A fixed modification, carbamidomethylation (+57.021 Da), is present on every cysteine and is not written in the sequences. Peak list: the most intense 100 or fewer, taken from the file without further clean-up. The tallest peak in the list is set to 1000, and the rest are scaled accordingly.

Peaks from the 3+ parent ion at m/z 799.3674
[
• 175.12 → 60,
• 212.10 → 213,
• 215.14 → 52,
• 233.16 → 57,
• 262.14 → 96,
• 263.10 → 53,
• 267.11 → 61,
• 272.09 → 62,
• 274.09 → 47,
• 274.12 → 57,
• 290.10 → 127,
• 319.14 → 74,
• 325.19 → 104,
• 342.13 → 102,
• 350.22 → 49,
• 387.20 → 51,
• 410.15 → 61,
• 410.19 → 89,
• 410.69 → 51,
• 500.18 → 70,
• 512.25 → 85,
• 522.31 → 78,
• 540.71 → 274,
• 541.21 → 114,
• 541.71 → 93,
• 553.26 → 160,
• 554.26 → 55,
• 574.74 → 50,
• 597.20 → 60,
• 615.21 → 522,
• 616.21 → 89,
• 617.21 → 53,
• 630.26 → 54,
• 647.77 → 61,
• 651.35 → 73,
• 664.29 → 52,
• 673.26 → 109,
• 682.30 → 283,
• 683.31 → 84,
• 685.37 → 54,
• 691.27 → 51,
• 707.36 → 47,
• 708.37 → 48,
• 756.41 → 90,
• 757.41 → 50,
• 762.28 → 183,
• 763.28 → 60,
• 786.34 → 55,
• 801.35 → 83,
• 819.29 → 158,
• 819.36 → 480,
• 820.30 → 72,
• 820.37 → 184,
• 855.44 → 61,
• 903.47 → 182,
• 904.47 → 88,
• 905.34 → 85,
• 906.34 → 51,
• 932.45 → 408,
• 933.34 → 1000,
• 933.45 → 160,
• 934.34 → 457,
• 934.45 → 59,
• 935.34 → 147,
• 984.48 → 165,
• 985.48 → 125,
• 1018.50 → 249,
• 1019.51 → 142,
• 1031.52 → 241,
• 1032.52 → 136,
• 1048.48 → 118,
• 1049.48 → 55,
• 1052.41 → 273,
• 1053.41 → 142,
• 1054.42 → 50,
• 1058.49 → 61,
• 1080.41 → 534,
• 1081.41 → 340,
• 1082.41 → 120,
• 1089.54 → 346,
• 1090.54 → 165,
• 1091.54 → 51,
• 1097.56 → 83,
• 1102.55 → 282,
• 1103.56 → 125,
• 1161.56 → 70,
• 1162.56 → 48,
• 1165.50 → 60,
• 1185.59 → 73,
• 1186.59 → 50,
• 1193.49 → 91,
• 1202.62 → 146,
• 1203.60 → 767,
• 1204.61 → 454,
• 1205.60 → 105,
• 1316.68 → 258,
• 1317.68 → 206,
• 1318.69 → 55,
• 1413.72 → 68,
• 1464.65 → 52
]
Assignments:
mz,ion
262.14,y2 +DK
553.26,y5 +GSF
682.30,y6 +E
819.36,y7 +H
410.19,y7 2+
932.45,y8 +I
1031.52,y9 +V
1102.55,y10 +A
1203.60,y11 +T
1316.68,y12 +I
274.09,b3 +M(ox)GS(-h2o)
500.18,b5 +PE
615.21,b6 +D
762.28,b7 +F
819.29,b8 +G
933.34,b9 +N
1080.41,b10 +F
1193.49,b11 +I
1464.65,b14 +TAV
664.29,y6-H2O
801.35,y7-H2O
1185.59,y11-H2O
597.20,b6-H2O
905.34,a9
1052.41,a10
1165.50,a11
215.14,IT internal
263.10,DF internal
267.11,HE internal
319.14,FGN internal
342.13,PED internal
350.22,VIH internal
410.69,y7 2+ iso1
554.26,y5 iso1
616.21,b6 iso1
617.21,b6 iso2
683.31,y6 iso1
763.28,b7 iso1
820.30,b8 iso1
820.37,y7 iso1
906.34,a9 iso1
933.45,y8 iso1
934.34,b9 iso1
934.45,y8 iso2
935.34,b9 iso2
1032.52,y9 iso1
1053.41,a10 iso1
1054.42,a10 iso2
1081.41,b10 iso1
1082.41,b10 iso2
1103.56,y10 iso1
1186.59,y11-H2O iso1
1204.61,y11 iso1
1205.60,y11 iso2
1317.68,y12 iso1
Possible peptides:
1) M(ox)GS(-h2o)PEDFGNFITAVIHEGSFDK - 35%
2) M(ox)GSPED(-h2o)FGNFITAVIHEGSFDK - 25%
3) M(ox)GSPE(-h2o)DFGNFITAVIHEGSFDK - 25%
Same sequence; the site is what is uncertain.
Measured neutral mass: 2395.080 Da

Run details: Sampled organism(s): Flavobacterium johnsoniae UW101. Sample conditions: strain: UW101; extract: SDS-PAGE gel bands, trypsin digest. Digestion of the proteins employed trypsin. Acquired on Orbitrap Fusion Lumos.